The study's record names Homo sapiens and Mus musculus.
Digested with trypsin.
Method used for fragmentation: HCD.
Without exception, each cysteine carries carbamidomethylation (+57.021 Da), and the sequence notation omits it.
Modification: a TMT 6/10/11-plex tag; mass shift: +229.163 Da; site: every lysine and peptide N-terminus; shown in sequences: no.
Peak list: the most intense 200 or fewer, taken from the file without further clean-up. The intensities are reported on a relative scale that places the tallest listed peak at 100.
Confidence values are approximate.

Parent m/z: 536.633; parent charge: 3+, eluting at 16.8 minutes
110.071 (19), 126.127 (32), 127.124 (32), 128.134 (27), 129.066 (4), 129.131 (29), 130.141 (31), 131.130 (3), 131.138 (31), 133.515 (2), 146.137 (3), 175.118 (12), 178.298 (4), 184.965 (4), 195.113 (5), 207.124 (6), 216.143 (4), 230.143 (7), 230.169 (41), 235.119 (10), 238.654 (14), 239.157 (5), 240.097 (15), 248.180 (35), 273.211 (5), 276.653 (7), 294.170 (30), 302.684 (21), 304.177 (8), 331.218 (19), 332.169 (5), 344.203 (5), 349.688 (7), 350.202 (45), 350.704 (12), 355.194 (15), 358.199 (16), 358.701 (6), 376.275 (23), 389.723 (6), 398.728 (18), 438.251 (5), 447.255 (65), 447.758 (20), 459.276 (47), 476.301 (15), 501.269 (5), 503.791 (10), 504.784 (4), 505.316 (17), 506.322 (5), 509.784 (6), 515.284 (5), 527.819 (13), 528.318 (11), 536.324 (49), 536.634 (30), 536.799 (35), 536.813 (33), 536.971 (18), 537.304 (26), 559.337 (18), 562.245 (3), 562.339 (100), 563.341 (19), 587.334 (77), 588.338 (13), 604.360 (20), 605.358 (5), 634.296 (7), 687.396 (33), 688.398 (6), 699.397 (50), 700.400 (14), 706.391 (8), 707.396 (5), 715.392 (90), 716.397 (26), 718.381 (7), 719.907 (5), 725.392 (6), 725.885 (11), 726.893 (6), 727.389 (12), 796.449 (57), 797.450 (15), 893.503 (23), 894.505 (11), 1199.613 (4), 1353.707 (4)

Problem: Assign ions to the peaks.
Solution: y1 +K at 376.275, y2 +E at 505.316, y3 +G at 562.339, y4 +H at 699.397, y4^2+ at 350.202, y5 +P at 796.449, y5^2+ at 398.728, y6 +P at 893.503, y6^2+ at 447.255, b1 +T at 331.218, b2 +Q at 459.276, b3 +Q at 587.334, b4 +Q at 715.392, y5-H2O^2+ at 389.723, y6-H2O^2+ at 438.251, a3 at 559.337, a4 at 687.396, precursor^3+ at 536.634, internal PP at 195.113, internal PH-CO at 207.124, internal PH at 235.119, internal PPH at 332.169, Imm-H at 110.071, intact tag at 230.169, reporter ion at 126.127, reporter ion at 127.124, reporter ion at 128.134, reporter ion at 129.131, reporter ion at 130.141, reporter ion at 131.138, y4^2+ iso1 at 350.704, y6^2+ iso1 at 447.758, y2 iso1 at 506.322, precursor^3+ iso1 at 536.971, precursor^3+ iso2 at 537.304, y3 iso1 at 563.341, b3 iso1 at 588.338, a4 iso1 at 688.398, y4 iso1 at 700.400, b4 iso1 at 716.397, y5 iso1 at 797.450, y6 iso1 at 894.505

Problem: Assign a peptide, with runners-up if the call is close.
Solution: TQQQPPHGEK (very strong, 99%)

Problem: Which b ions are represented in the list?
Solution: b1, b2, b3 and b4.